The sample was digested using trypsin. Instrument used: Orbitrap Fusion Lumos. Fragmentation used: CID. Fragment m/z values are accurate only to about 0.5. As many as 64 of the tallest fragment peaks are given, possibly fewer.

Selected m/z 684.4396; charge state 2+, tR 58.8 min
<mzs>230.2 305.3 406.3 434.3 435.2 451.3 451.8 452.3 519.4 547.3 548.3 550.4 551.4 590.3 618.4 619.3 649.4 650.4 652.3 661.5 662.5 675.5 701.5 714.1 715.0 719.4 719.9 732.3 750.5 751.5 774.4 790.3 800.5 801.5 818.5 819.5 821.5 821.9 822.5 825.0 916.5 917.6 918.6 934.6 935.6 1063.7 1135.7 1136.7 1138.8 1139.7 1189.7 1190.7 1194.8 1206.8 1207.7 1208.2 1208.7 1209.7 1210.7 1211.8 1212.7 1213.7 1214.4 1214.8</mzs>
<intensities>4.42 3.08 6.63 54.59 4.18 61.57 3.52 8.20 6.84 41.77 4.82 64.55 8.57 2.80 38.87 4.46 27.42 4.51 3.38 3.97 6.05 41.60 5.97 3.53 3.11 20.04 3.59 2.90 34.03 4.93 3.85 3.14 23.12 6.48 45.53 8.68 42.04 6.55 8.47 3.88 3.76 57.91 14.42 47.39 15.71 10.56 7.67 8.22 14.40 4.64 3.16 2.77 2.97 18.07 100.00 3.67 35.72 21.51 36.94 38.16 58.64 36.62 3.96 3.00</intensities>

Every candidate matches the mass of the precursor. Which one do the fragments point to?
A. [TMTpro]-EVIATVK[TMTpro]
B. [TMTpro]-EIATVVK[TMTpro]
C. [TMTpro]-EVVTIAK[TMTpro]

B

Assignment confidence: 99%
What each peak is:
- 451.3: y1
- 550.4: y2
- 649.4: y3
- 750.5: y4
- 821.5: y5
- 934.6: y6
- 434.3: b1
- 547.3: b2
- 618.4: b3
- 719.4: b4
- 818.5: b5
- 917.6: b6
- 701.5: b4-H2O
- 800.5: b5-H2O
- 406.3: a1
- 519.4: a2
- 590.3: a3
- 675.5: precursor-H2O++
- 435.2: b1 13C
- 548.3: b2 13C
- 551.4: y2 13C
- 619.3: b3 13C
- 650.4: y3 13C
- 751.5: y4 13C
- 801.5: b5-H2O 13C
- 819.5: b5 13C
- 918.6: b6 13C
- 935.6: y6 13C